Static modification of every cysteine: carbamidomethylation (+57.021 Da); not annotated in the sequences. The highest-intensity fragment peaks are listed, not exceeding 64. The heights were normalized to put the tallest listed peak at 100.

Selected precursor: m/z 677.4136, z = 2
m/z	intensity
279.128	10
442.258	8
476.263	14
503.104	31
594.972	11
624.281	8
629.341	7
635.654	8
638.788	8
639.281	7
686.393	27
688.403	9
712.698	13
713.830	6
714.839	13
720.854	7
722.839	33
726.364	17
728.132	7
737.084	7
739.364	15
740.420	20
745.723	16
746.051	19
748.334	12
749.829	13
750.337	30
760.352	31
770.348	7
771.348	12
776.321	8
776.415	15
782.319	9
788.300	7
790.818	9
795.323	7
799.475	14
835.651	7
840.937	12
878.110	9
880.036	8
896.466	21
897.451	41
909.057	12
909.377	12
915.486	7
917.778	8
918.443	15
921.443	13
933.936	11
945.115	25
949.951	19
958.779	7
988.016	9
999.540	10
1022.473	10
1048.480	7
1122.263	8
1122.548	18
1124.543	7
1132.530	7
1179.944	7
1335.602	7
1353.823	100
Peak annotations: y6 686.393 | y7 +L 799.475 | b4 442.258 | p 1353.823
Candidates, best first:
* LTQVILGLNNIR - fairly high
Calculated monoisotopic mass: 1352.8140 Da; Mass error: -1.0 ppm; Bonds covered: 3 of 11; Protein match: Aspartate--tRNA(Asp) ligase (aspS, A0A1N5TJ42); Protein positions: 402-413; Taxon: Cuniculiplasma divulgatum; Order not fixed by the main ion series: L1-V4, G7-R12

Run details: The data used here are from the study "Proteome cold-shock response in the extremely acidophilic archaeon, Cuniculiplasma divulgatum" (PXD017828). The origin of the sample is Cuniculiplasma divulgatum. Cells bead-beaten in ammonium bicarbonate with protease inhibitors; RapiGest denaturation, DTT/iodoacetamide, overnight trypsin digestion; glycophosphorylase B standard spiked; nanoACQUITY UPLC with SYNAPT G2-Si label-free quantification. Sample conditions: strain: S5 (JCM 30642T); material: cells; medium: modified DSMZ medium 88. The peptides come from proteins digested with trypsin.